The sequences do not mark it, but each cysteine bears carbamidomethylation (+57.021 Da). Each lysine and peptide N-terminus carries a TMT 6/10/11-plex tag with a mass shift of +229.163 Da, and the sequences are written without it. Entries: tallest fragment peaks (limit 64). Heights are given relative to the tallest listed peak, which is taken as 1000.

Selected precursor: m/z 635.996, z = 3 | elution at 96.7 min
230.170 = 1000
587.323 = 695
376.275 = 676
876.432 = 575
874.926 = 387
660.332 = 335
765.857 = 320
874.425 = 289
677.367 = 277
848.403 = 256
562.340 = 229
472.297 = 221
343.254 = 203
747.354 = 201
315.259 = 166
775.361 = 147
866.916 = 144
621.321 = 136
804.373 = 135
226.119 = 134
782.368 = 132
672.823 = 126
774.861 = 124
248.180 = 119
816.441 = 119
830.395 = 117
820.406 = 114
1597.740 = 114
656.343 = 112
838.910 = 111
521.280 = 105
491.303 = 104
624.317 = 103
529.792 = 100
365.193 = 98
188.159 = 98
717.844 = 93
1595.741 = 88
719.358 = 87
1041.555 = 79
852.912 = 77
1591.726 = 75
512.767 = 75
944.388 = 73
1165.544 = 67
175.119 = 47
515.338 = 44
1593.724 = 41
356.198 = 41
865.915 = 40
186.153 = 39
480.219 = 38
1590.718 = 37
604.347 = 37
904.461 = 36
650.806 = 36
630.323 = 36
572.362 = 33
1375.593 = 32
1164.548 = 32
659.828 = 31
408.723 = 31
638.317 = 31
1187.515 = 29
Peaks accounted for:
376.275 → y1 +K
491.303 → y2 +D
562.340 → y3 +A
677.367 → y4 +D
529.792 → y7^2+ +PQR
660.332 → y9^2+ +CT
717.844 → y10^2+ +D
782.368 → y11^2+ +E
343.254 → b1 +L
472.297 → b2 +E
587.323 → b3 +D
747.354 → b4 +C
848.403 → b5 +T
672.823 → b9^2+
765.857 → b11^2+ +AD
816.441 → y5-NH3
408.723 → y5-NH3^2+
1041.555 → y7-NH3
521.280 → y7-NH3^2+
830.395 → b5-H2O
315.259 → a1
719.358 → a4
820.406 → a5
630.323 → precursor-NH3^3+
226.119 → int. PQ
230.170 → tag ion
Peptide: LEDCTPQRDADK, probability 0.99
PTMs: only the fixed ones; Molecular formula: C73[13C]8H134N20[15N]2O28S; Intensity explained: 61%; Protein: Tetraspanin-6 (TSPAN6, O43657); Precursor neutral mass: 1904.966 Da; Order taken from the database: P6-R8

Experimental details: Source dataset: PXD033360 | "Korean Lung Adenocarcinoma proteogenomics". The sample was taken from Homo sapiens. Sample details: material: lung tissue; clinical group: never-smoker lung adenocarcinoma without EGFR or ALK alteration; extract: tryptic peptides, high-pH reversed-phase fraction, global proteome; fraction: 19. The protease here was trypsin. MS2 spectra: HCD, acquired on Q Exactive.